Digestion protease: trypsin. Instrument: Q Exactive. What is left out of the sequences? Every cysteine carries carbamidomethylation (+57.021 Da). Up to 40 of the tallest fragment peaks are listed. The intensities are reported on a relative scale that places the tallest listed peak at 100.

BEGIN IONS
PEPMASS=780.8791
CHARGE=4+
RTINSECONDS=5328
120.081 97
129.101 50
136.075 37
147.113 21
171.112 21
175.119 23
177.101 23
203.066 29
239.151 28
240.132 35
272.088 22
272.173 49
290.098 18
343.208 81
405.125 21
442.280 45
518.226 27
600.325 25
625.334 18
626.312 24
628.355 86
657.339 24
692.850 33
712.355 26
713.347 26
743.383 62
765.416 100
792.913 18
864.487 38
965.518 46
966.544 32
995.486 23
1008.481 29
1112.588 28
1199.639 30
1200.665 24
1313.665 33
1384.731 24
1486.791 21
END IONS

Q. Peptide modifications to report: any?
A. None.

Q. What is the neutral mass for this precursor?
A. Result 3119.487 Da; calc: (m/z − 1.00728) × 4.

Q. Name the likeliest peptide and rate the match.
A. QKTGLDSPTGFDSSDVTANSFTVHWVAPR - 99%

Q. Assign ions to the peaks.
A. 765.416 y(6), 120.081 b(2)-18^2, 628.355 y(5), 343.208 y(3), 743.383 y(13)^2, 272.173 y(2), 965.518 y(8), 442.280 y(4), 864.487 y(7), 240.132 b(2)-17, 692.850 y(12)^2, 1313.665 y(11), 1199.639 y(10), 203.066 DS internal, 239.151 b(2)-18, 1112.588 y(9), 518.226 PTGFD internal, 712.355 b(7)-18, 713.347 b(7)-17, 600.325 y(10)^2, 657.339 y(11)^2, 1384.731 y(12), 626.312 b(6)-17, 175.119 y(1), 272.088 DSS-18 internal, 405.125 DSSD internal, 171.112 GL internal, 792.913 y(14)^2, 625.334 b(6)-18, 290.098 DSS internal

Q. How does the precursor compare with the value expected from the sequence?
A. From the calculated m/z, 780.8810, an error of -2.4 ppm follows.

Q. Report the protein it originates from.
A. Fibronectin (Fn1, P04937), residues 1444 to 1472.